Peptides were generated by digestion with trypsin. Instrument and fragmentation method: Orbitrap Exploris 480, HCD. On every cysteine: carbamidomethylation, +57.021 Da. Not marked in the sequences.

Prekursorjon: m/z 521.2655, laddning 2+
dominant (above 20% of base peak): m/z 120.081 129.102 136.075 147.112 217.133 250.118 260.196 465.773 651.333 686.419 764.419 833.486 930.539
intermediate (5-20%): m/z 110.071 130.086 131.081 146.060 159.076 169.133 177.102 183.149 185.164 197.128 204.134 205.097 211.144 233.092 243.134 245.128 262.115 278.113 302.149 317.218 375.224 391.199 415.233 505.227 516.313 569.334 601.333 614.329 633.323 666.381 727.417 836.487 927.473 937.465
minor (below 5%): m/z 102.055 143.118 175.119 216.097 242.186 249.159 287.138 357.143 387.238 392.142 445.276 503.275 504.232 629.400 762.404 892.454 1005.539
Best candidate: NYLEFDLK
How sure: confident, 99%
Calculated monoisotopic mass: 1040.5179 Da | Observed mass: 1040.516 Da | Stretches of unproven order: E4-F5
Peak identities: 102.055 E immonium | 120.081 F immonium | 129.102 y(1)-H2O | 130.086 y(1)-NH3 | 136.075 Y immonium | 147.112 y(1) | 242.186 y(2)-H2O | 250.118 a(2) | 260.196 y(2) | 278.113 b(2) | 375.224 y(3) | 391.199 b(3) | 392.142 internal EFD | 505.227 internal LEFD | 633.323 y(5)-H2O | 651.333 y(5) | 764.419 y(6) | 927.473 y(7)